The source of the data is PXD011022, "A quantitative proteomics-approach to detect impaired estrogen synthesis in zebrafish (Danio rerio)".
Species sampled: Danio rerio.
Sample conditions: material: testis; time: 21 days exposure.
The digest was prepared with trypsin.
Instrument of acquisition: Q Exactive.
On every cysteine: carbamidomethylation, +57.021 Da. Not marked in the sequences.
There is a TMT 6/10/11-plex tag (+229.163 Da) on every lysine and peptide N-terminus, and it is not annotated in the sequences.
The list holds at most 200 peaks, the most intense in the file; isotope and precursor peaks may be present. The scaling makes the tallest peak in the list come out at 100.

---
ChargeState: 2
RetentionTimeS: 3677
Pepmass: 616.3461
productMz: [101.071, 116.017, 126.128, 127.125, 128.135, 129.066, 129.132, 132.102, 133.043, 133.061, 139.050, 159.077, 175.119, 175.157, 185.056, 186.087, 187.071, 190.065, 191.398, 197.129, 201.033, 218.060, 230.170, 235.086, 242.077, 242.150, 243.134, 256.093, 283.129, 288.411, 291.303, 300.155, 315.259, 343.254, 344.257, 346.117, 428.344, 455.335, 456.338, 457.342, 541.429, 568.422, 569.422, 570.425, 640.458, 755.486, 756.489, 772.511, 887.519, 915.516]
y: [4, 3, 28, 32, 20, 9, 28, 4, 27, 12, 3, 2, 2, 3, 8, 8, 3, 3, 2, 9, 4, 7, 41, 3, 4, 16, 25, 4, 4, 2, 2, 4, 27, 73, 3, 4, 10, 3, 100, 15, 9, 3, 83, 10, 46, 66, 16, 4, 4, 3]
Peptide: IIIADCGQL [99%]
PTMs: only the fixed ones | Formula: C51[13C]4H95N12[15N]O16S | Monoisotopic mass: 1230.6845 Da | Error: -5.6 ppm | Matched intensity: 89% | Bonds covered: 7 of 8 | Protein: Peptidyl-prolyl cis-trans isomerase (ppiaa, A0A8M1PHT1) | Species: Danio rerio | Neutral mass: 1230.678 Da | Residues whose order the peaks leave open: G7-Q8
Ions assigned: 456.338 is b2 | 569.422 is b3 | 343.254 is b1 | 755.486 is b5 | 640.458 is b4 | 230.170 is intact tag | 127.125 is reporter | 126.128 is reporter | 129.132 is reporter | 315.259 is a1 | 133.043 is Imm-C(cam) | 243.134 is y2-NH3 | 128.135 is reporter | 756.489 is b5 iso1 | 242.150 is y2-H2O | 457.342 is b2 iso1 | 428.344 is a2 | 570.425 is b3 iso1 | 541.429 is a3 | 186.087 is internal GQ | 218.060 is internal CG | 101.071 is Imm-Q | 132.102 is y1 | 346.117 is internal CGQ | 887.519 is a6 | 300.155 is y3-NH3 | 344.257 is b1 iso1 | 187.071 is internal AD | 915.516 is b6 | 190.065 is internal CG-CO | 159.077 is internal AD-CO